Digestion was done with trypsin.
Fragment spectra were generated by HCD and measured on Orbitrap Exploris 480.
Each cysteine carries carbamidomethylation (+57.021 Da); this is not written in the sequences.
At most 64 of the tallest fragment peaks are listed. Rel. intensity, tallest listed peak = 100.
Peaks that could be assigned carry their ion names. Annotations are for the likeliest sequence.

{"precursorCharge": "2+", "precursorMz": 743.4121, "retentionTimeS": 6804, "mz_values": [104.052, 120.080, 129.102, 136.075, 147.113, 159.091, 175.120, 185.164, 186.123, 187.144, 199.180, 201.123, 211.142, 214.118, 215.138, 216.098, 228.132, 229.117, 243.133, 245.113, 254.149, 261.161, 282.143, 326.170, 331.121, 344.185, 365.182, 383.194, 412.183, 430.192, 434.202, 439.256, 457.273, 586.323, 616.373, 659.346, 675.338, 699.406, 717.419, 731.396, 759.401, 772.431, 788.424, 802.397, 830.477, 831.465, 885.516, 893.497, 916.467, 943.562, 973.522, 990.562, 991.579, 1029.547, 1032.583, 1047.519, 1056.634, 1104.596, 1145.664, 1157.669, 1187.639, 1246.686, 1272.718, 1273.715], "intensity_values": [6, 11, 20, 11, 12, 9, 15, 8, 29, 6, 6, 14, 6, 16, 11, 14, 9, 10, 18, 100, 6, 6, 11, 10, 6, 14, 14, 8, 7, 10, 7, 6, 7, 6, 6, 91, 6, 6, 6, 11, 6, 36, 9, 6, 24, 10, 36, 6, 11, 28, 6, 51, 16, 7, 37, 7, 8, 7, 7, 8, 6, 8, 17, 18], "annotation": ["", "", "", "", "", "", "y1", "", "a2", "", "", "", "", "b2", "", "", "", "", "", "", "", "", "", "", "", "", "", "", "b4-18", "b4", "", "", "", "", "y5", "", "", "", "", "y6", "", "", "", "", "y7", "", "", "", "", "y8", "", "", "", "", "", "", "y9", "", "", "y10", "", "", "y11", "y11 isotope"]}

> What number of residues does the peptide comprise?
Peptide length = 13 residues.

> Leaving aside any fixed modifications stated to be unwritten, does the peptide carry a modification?
None to report.

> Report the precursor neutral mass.
In daltons, 1484.810, from (m/z − 1.00728) × 2.

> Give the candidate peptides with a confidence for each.
NVDTLIVDEALKR
Posterior probability: 0.99

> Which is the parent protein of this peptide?
3-oxoacyl-ACP synthase (A4U53_08160, A0A179BAI2, Rhizobium leguminosarum), residues 115 to 127 (shared; other genes: 17).

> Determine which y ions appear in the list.
y1, y5, y6, y7, y8, y9, y10 and y11.

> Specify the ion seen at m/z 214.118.
m/z 214.118 is assigned as b2, that is, the first 2 residues (NV), charge 1+.

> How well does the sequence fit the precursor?
The error is -6.9 ppm, given a calculated m/z of 743.4172.